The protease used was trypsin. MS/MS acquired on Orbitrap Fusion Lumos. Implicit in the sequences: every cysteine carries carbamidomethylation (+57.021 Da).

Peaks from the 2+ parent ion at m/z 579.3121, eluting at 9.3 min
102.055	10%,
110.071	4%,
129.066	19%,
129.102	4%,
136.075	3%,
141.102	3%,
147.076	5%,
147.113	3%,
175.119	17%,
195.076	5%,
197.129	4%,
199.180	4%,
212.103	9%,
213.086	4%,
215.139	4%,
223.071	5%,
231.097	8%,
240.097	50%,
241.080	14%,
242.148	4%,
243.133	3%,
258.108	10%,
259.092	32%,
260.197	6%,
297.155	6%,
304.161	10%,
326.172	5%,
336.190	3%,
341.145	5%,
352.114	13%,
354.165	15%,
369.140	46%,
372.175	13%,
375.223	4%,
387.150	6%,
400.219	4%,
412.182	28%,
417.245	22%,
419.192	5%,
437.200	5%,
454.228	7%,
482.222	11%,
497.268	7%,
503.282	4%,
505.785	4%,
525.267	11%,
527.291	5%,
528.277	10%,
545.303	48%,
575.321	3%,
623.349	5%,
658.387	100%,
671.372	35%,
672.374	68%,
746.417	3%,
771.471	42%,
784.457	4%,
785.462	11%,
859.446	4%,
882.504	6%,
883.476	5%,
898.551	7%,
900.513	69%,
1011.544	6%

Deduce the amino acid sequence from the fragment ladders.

The precursor at m/z 579.3121 with charge 2+ has a neutral mass of 1156.610 Da.

We read the y series from the C-terminus, starting from water plus a proton (19.018):
y1 175.119: +156.101 = R
y2 304.161: +129.042 = E
y3 417.245: +113.084 = L/I
y4 545.303: +128.058 = Q
y5 658.387: +113.084 = L/I
y6 771.471: +113.084 = L/I
y7 900.513: +129.042 = E
Beyond the last y ion, up to the whole peptide (MH+): 257.10 = maybe A + W, or E + Q; order not shown

Here is the b series, read from the N-terminus and starting from a proton (1.007):
b2 258.108: +257.101 = maybe A + W, or C(+57.02) + P, or E + Q; order not shown
b3 387.150: +129.042 = E

Partial sequence: (257.101 Da)ELLQLER. L stands for leucine or isoleucine, which have the same mass.

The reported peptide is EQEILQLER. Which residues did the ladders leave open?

EQ accounts for the 257.101 gap (calc. 257.101).
Its calculated mass is 1156.609 Da, and the precursor gives 1156.610.

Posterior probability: 99%
Peak assignments:
y5	658.39
y7	900.51
b2-H2O	240.10
y4	545.30
b3-H2O	369.14
y6	771.47
y3	417.25
y1	175.12
b2-NH3	241.08
b4-H2O	482.22
a1	102.06
b2	258.11
y4-NH3	528.28
y2	304.16
y7-H2O	882.50
b3	387.15
y8-NH3	1011.54
y4-H2O	527.29
int. EI-CO	215.14
y3-NH3	400.22
y8-H2O²⁺	505.79
int. LQ	242.15
int. EI	243.13